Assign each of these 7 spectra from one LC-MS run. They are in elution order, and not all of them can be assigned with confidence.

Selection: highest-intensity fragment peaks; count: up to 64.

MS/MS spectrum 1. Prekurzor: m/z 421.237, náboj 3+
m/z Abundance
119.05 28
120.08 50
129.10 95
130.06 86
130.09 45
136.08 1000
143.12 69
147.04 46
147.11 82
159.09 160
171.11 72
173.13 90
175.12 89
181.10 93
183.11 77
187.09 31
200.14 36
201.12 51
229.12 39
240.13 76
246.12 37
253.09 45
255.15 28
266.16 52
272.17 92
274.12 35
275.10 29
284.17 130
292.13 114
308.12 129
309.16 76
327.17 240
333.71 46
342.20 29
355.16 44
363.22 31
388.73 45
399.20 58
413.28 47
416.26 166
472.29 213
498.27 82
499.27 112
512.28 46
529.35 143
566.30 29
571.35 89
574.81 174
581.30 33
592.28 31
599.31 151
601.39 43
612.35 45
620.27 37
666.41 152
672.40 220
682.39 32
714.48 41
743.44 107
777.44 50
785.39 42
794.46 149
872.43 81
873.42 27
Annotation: y1 +R 175.12, y4 +GAL 416.26, y5 +L 529.35, y6 +H 666.41, y6^2 333.71, y7 +Q 794.46, y11^2 574.81, b2 +IS 201.12, b4 +D(-h2o)G 355.16, y7-17 777.44, y11-17^2 566.30, b2-18 183.11, a2 173.13, a4 327.17
Proposed sequence: ISD(-h2o)GIQHLGALR, probability 0.80; alternatively IS(-h2o)DGIQHLGALR, probability 0.05
Localization is not certain.
Precursor neutral mass: 1260.689 Da

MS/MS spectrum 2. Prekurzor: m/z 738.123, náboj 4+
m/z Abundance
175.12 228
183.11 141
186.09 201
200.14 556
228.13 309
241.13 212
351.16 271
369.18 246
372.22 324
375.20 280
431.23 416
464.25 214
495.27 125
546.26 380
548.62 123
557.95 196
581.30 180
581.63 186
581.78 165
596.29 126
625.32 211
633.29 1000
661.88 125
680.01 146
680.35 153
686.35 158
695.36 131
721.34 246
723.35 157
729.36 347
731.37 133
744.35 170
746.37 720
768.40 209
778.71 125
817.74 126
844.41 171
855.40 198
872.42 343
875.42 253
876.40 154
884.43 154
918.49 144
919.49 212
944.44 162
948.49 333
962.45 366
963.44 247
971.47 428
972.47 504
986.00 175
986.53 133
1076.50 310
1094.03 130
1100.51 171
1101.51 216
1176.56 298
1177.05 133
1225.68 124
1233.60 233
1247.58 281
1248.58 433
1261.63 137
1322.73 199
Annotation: y1 +R 175.12, y4 +QAG 431.23, y5 +D 546.26, y6 +S 633.29, y7 +L 746.37, y8 +E 875.42, y9 +S 962.45, y10 +N 1076.50, y22^2 1176.56, y23^3 +V 817.74, y25^3 +SL 884.43, b2 +QG 186.09, y7-17 729.36, y9-18 944.44, b4-17 369.18, b19-17^2 986.00, b21-17^2 1094.03
Proposed sequence: QGLSLVNGH(ox)VGHSHHLALNSELSDQAGR, probability 0.10; alternatively QGLSLVNGHVGHSHH(ox)LALNSELSDQAGR, probability 0.10; alternatively QGLSLVNGHVGH(ox)SHHLALNSELSDQAGR, probability 0.10; alternatively QGLSLVNGHVGHSH(ox)HLALNSELSDQAGR, probability 0.10
Localization is not certain.
Precursor neutral mass: 2948.463 Da

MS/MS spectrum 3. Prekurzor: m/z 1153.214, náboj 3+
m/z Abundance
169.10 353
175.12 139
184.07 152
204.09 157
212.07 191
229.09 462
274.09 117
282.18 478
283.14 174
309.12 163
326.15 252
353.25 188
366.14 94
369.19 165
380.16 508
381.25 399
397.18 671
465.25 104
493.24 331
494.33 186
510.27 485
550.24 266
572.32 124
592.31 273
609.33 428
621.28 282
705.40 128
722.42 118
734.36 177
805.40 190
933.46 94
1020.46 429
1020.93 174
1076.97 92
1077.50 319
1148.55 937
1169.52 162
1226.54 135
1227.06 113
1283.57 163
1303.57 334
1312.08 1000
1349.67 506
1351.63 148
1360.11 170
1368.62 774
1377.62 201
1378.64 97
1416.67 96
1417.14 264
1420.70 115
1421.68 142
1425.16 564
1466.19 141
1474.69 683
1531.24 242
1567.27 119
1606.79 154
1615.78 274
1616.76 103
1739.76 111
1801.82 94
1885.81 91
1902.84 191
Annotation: y1 +R 175.12, y4 +SC(cam)Q 550.24, y5 +A 621.28, y6 +L 734.36, y7 +A 805.40, y8 +Q 933.46, y11 +GAS 1148.55, y13 +ND 1377.62, y16 +D(-h2o)HQ 1739.76, y17 +Y 1902.84, y19^2 +IH 1076.97, y21^2 +GQ 1169.52, y22^2 +N 1226.54, y23^2 +N 1283.57, y24^2 +G 1312.08, y25^2 +I 1368.62, y26^2 +I 1425.16, y27^2 +V 1474.69, y28^2 +I 1531.24, b2 +NN 229.09, b3 +P 326.15, b4 +A 397.18, b5 +I 510.27, b6 +V 609.33, b7 +I 722.42, y17-17 1885.81, y24-17^2 1303.57, y25-17^2 1360.11, y27-17^2 1466.19, y30-17^2 1606.79, b2-17 212.07, b3-17 309.12, b4-17 380.16, b5-17 493.24, b6-17 592.31, b7-17 705.40, a4 369.19, internal PA 169.10, internal PAI 282.18, internal NPA 283.14, internal PAIV 381.25, internal PAIVI 494.33
Proposed sequence: NNPAIVIIGNNGQIHYD(-h2o)HQNDGASQALASC(cam)QR, probability 0.80
Precursor neutral mass: 3456.620 Da

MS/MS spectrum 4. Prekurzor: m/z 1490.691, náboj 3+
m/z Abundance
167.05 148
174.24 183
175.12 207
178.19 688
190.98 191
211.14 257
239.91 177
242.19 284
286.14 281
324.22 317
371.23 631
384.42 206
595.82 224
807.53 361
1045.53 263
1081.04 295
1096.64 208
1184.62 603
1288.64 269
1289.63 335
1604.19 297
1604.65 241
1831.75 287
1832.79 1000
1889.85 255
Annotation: y1 +R 175.12, y8 1045.53, y10 +QD 1288.64, y16 1832.79, y31^2 1831.75, b2 +IK 242.19, b3 +E 371.23, b7 807.53, internal PL 211.14, internal PLL 324.22
Proposed sequence: IKEPLLLPEDDTRDNVFYYGEEGGGEEDQDYDITQLHR with an M+1 precursor, probability 0.60
Precursor neutral mass: 4469.051 Da (M+1 peak)

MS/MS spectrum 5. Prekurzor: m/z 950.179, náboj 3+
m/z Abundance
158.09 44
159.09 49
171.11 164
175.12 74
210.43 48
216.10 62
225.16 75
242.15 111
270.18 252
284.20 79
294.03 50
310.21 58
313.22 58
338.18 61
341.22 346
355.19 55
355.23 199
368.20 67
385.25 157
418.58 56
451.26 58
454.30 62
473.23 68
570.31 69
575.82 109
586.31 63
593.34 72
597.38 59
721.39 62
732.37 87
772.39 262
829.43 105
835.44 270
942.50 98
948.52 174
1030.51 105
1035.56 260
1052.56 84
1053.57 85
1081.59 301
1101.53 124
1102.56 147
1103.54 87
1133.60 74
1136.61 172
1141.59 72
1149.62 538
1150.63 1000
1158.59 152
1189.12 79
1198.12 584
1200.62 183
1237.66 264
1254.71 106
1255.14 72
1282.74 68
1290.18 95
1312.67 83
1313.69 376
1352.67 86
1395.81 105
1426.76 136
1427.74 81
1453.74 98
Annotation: y1 +R 175.12, y2 +Y 338.18, y3 +L 451.26, y5 +AA 593.34, y6 +Q 721.39, y7 +N 835.44, y8 +L 948.52, y9 +S 1035.56, y10 +T 1136.61, y11 +T 1237.66, y12 +D 1352.67, y13 +T 1453.74, y22^2 1198.12, y24^2 +AI 1290.18, b2 +VA 171.11, b3 +V 270.18, b4 +A 341.22, b5 +I 454.30, b13 1282.74, b14 +L 1395.81, y1-17 158.09, y22-18^2 1189.12, b19-17^2 942.50, a4 313.22, internal AVA 242.15, internal VAI 284.20, internal AVAI 355.23
Proposed sequence: VAVAIPNRPPD(-h2o)AVLTDTTSLNQAALYR, probability 0.75
Precursor neutral mass: 2847.515 Da

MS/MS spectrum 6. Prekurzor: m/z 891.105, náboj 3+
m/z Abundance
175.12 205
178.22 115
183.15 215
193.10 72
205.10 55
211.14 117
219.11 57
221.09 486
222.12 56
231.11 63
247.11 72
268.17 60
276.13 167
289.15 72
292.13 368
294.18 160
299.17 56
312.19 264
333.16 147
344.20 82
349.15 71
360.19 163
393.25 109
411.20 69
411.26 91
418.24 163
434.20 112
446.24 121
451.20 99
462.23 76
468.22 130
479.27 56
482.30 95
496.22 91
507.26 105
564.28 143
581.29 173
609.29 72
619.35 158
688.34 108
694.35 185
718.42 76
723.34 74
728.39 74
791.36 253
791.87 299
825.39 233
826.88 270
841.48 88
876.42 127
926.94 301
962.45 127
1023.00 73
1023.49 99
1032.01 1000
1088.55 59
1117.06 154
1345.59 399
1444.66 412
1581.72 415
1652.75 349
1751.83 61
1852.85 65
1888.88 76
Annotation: y1 +R 175.12, y4 +GSD 434.20, y6 +LF 694.35, y7 +M 825.39, y8 +H 962.45, y12 1345.59, y13 +V 1444.66, y14 +H 1581.72, y14^2 791.36, y15 +A 1652.75, y15^2 826.88, y16 +V 1751.83, y16^2 876.42, y17^2 +T 926.94, y19^2 +PI 1032.01, y20^2 +L 1088.55, y21^2 +G 1117.06, b2 +YG 221.09, b3 +A 292.13, b5 +FG 496.22, b6 +L 609.29, y19-18^2 1023.00, y19-17^2 1023.49, b7-18 688.34, a2 193.10, a5 468.22, internal LP-28 183.15, internal FG 205.10, internal LP 211.14, internal AF 219.11, internal GLP 268.17, internal GAF 276.13, internal PIT-18 294.18, internal PIT 312.19, internal GAFG 333.16, internal PITV 411.26, internal PITVA 482.30, internal PITVAH 619.35, y14^2 iso1 791.87
Proposed sequence: YGAFGLPITVAHVD(-h2o)GQTHMLFGSDR, probability 0.65; alternatively YGAFGLPITVAHVDGQT(-h2o)HMLFGSDR, probability 0.25
Localization is not certain.
Precursor neutral mass: 2670.293 Da

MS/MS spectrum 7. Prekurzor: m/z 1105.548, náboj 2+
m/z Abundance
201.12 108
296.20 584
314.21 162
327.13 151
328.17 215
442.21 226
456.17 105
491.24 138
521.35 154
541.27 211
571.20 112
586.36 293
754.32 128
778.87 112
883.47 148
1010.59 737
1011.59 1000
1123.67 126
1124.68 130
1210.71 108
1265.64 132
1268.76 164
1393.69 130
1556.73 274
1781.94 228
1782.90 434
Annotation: y5 586.36, y11 1393.69, y12 +Y 1556.73, y12^2 778.87, b2 +(fo)-IW 328.17, b3 +N 442.21, b4 +V 541.27
Proposed sequence: (fo)-IWNVIYEENC(cam)FKPQTIK, probability 0.30
Precursor neutral mass: 2209.081 Da

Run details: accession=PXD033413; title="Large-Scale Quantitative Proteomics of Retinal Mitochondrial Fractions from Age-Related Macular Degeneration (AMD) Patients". The biological source of the sample is Homo sapiens. Experimental condition: material: retinal pigment epithelium, organelle-enriched fraction; clinical group: early AMD (Minnesota Grading System stage 2). The peptides come from proteins digested with trypsin. The instrument in this experiment was Orbitrap Fusion Lumos.